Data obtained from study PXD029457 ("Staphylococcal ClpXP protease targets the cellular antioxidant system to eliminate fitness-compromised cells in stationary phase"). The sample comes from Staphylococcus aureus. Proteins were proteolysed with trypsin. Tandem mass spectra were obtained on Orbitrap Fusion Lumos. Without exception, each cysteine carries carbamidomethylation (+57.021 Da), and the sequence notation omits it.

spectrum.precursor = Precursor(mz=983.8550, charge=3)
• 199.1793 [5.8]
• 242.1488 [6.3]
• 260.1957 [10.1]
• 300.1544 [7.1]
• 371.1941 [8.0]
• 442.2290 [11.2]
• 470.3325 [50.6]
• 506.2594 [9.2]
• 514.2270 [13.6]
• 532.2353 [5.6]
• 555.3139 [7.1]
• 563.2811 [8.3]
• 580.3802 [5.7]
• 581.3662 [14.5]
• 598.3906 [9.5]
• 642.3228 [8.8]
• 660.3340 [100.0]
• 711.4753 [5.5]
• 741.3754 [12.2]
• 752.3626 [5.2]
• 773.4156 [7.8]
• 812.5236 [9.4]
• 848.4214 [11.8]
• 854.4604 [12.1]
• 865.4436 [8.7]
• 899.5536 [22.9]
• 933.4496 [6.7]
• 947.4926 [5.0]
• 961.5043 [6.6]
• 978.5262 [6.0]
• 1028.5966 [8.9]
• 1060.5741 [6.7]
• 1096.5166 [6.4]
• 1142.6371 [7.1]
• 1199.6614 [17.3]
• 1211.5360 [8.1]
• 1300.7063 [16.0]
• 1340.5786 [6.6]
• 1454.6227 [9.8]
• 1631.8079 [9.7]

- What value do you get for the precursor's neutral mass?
  Take the m/z, subtract 1.00728, multiply what remains by 3, and you get 2948.543 Da.

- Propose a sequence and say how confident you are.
  LLNTFFELVQIDSETGNESTIQPILK - 99%

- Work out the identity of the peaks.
  a2 = 199.18, y2 = 260.20, y4 = 470.33, y5-NH3 = 581.37, y5 = 598.39, y6 = 711.48, y7 = 812.52, b7-NH3 = 848.42, b7 = 865.44, y8 = 899.55, b8-NH3 = 961.50, b8 = 978.53, y9 = 1028.60, b9-NH3 = 1060.57, y10 = 1142.64, y11 = 1199.66, y12 = 1300.71, y15 = 1631.81
Probably mixed in: AAVEAIADLIDSSELNEDYCIPGPFDK/3 at m/z 984.80, with b3 = 242.15, b4 = 371.19, b5 = 442.23, y4 = 506.26, b6 = 555.31, y5 = 563.28, y6 = 660.33, b8 = 741.38, y7 = 773.42, b9 = 854.46, y8 = 933.45, y9 = 1096.52, y10 = 1211.54, y11 = 1340.58, y12 = 1454.62